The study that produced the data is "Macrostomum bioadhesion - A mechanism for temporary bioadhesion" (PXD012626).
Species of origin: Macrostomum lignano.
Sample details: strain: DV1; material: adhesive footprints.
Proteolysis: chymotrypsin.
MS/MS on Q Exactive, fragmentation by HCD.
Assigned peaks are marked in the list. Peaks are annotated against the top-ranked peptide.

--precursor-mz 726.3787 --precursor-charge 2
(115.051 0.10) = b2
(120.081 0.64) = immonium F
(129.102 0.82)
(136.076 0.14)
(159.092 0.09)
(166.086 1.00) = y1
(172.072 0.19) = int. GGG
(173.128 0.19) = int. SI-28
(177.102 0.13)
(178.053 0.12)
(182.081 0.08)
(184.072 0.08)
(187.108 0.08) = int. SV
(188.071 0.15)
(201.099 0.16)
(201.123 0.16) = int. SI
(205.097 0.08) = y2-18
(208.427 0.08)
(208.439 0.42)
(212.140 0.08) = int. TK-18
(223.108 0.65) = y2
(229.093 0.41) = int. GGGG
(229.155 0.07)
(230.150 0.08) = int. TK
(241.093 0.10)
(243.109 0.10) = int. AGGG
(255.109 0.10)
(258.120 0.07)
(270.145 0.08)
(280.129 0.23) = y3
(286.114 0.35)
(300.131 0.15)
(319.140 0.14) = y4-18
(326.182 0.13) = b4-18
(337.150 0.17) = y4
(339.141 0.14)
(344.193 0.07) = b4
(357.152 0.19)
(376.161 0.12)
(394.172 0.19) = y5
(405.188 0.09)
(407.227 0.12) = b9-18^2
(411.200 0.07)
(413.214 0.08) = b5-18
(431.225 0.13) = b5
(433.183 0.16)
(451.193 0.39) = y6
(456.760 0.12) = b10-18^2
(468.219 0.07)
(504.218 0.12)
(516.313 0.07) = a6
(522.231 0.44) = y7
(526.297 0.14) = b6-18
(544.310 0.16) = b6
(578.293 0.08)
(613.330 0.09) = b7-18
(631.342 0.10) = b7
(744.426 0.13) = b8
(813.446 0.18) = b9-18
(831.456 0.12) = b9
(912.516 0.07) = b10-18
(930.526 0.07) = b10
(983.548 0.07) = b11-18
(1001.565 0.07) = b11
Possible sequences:
  GGTKSISISVAGGGGGF - 99%
Molecular formula: C62H102N18O22
Calculated monoisotopic mass: 1450.7416 Da
Precursor error: +0.9 ppm
Backbone bonds with an ion: 14 of 16
Protein match: Keratin, type II cytoskeletal 2 epidermal (KRT2, P35908)
Organism: Homo sapiens
Residues whose order the peaks leave open: T3-K4